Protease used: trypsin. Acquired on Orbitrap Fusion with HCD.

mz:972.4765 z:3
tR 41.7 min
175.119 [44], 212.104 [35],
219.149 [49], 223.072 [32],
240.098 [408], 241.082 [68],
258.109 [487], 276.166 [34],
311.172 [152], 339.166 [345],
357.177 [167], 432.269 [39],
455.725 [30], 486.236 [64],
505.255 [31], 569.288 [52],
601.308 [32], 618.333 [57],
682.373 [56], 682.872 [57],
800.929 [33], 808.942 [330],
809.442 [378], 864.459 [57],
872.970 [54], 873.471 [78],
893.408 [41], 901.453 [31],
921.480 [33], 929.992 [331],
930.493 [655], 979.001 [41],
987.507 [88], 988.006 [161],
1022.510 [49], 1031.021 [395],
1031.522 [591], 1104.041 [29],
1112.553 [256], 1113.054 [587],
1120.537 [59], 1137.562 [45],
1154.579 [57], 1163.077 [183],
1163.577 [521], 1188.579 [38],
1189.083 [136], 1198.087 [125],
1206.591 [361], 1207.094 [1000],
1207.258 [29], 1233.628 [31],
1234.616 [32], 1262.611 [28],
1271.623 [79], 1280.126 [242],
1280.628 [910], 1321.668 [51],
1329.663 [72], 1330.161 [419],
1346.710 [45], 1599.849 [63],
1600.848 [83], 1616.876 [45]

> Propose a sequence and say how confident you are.
* EQVFSTYSDNQPGVLIQVYEGERTR (confidence 99%)

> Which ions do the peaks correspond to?
1207.09 [y21^2+i], 930.49 [y16^2+i], 1031.52 [y18^2+i], 1113.05 [y19^2+i], 258.11 [b2], 240.10 [b2-H2O], 1031.02 [y18^2], 809.44 [y14^2+i], 1206.59 [y21^2], 339.17 [b3-H2O], 929.99 [y16^2], 808.94 [y14^2], 1112.55 [y19^2], 1280.13 [y22^2], 1163.08 [y20^2], 357.18 [b3], 988.01 [y17^2+i], 1198.09 [y21-NH3^2], 987.51 [y17^2], 1600.85 [y14-NH3+i], 1271.62 [y22-NH3^2], 873.47 [y15^2+i], 1329.66 [y23^2], 241.08 [b2-NH3], 486.24 [b4-H2O], 1599.85 [y14-NH3], 1120.54 [y9-NH3], 864.46 [y15-NH3^2], 618.33 [y5], 682.87 [y11^2+i], 682.37 [y11^2], 872.97 [y15^2], 569.29 [y9^2], 1022.51 [y18-NH3^2], 1346.71 [y11-NH3], 1616.88 [y14], 1137.56 [y9], 175.12 [y1], 979.00 [y17-NH3^2], 893.41 [y7-NH3], 432.27 [y3], 276.17 [y2], 921.48 [y16-NH3^2], 601.31 [y5-NH3], 505.26 [y8^2], 1233.63 [y10-NH3], 455.73 [y7^2], 1104.04 [y19-NH3^2]